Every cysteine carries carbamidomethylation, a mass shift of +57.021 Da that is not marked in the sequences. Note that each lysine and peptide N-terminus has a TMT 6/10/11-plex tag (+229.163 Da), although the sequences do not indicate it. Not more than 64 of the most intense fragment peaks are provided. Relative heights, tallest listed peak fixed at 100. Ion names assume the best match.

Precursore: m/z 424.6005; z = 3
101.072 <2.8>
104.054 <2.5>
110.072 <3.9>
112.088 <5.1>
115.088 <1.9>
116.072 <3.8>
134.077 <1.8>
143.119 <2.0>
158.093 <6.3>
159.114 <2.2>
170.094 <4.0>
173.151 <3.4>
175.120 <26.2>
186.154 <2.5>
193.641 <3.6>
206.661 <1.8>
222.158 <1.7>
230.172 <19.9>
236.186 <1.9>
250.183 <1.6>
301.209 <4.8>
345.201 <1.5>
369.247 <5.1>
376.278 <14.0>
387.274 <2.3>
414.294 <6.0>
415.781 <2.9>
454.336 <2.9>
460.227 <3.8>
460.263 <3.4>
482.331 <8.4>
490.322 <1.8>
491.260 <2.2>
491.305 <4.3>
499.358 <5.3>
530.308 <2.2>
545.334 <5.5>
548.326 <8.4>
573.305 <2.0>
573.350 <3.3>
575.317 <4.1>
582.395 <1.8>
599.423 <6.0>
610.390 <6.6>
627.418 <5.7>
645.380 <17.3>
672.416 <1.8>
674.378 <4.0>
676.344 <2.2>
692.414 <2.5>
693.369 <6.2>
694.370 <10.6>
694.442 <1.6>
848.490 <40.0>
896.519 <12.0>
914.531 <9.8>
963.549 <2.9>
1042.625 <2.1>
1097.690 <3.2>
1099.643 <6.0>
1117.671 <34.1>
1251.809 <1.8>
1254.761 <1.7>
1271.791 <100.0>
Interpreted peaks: 1271.79 -> precursor, 230.17 -> tag ion, 645.38 -> y4, 376.28 -> y1, 896.52 -> b6, 482.33 -> b2-17, 548.33 -> y3, 610.39 -> b3-17, 599.42 -> a3, 627.42 -> b3, 499.36 -> b2, 112.09 -> immonium R-17, 491.31 -> y2, 193.64 -> b1^2, 101.07 -> immonium Q, 250.18 -> b2^2
Sequence: RLQPGDK
Match probability: 99%
Calculated mass: 1270.7763 Da; Mass error: +2.6 ppm; Explained intensity: 47%; Bond coverage: 6 of 6; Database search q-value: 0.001; Species: Cupriavidus necator; Measured neutral mass: 1270.780 Da; Stretches of unproven order: none

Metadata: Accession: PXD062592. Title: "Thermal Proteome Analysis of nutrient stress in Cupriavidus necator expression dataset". This one is from Cupriavidus necator H16. Conditions of this sample: strain: H16; material: cells. The enzyme used for digestion was trypsin. These spectra were measured on Q Exactive. Fragment peaks have been charge-reduced to 1+ wherever their charge could be determined.